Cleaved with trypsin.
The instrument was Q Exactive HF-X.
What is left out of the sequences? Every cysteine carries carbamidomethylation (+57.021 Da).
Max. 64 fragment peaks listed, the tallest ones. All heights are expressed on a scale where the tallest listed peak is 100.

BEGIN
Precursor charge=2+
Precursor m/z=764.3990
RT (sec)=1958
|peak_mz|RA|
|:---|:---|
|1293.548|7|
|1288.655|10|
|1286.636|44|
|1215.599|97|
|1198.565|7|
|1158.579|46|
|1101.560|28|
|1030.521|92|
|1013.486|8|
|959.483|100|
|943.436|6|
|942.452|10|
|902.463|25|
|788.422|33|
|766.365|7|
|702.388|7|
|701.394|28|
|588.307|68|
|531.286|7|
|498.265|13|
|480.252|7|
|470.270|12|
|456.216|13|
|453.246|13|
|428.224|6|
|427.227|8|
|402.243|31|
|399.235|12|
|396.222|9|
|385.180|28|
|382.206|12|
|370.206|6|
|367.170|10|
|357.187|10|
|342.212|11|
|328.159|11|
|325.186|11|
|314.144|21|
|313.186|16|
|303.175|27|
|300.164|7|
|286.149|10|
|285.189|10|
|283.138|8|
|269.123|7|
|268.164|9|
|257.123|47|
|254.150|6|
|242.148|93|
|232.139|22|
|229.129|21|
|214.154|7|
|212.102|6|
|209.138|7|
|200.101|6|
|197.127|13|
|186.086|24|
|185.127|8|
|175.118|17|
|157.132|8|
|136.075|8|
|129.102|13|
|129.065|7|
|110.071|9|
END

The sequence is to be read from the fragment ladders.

The precursor is at m/z 764.3990, its charge is 2+, and its neutral mass is 1526.783 Da.

y ladder from the C-terminus, baseline water + proton = 19.018:
y1 175.118: +156.100 = R
y2 232.139: +57.021 = G
y3 303.175: +71.036 = A
y4 402.243: +99.068 = V
y5 531.286: +129.043 = E
y6 588.307: +57.021 = G
y7 701.394: +113.087 = L/I
y8 788.422: +87.028 = S
y9 902.463: +114.041 = N
y10 959.483: +57.020 = G
y11 1030.521: +71.038 = A
y12 1101.560: +71.039 = A
y13 1158.579: +57.019 = G
y14 1215.599: +57.020 = G
y15 1286.636: +71.037 = A
Step from the final y ion to the whole peptide (MH+): 241.15 = a gap, perhaps L/I + Q

The b ions, taken from the N-terminus, build up from a proton (1.007):
b(n) 129.065: +128.058 = a gap, perhaps Q, or A + G
b(n) 242.148: +113.083 = L/I
b(n) 313.186: +71.038 = A
b(n) 370.206: +57.020 = G
b(n) 427.227: +57.021 = G
b(n) 498.265: +71.038 = A

Together the steps give [128.058 Da]LAGGAAGNSLGEVAGR, with each open stretch written as its mass. Mass does not tell L from I, so L stands for either.

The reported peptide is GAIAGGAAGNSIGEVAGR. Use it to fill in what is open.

128.058: GA, 128.059 by calculation
The peptide's calculated mass is 1526.780 Da.

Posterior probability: 99%
Annotation: 129.065 [b2], 157.132 [int(AI-28)], 175.118 [y1], 185.127 [int(AI)], 186.086 [int(AGG)], 200.101 [int(GAA)], 214.154 [a3], 232.139 [y2], 242.148 [b3], 257.123 [int(AGGA)], 285.189 [a4], 286.149 [y3-17], 303.175 [y3], 313.186 [b4], 314.144 [int(AAGN)], 342.212 [a5], 370.206 [b5], 399.235 [a6], 402.243 [y4], 427.227 [b6], 470.270 [a7], 498.265 [b7], 531.286 [y5], 588.307 [y6], 701.394 [y7], 788.422 [y8], 902.463 [y9], 942.452 [y10-17], 959.483 [y10], 1013.486 [y11-17], 1030.521 [y11], 1101.560 [y12], 1158.579 [y13], 1198.565 [y14-17], 1215.599 [y14], 1286.636 [y15]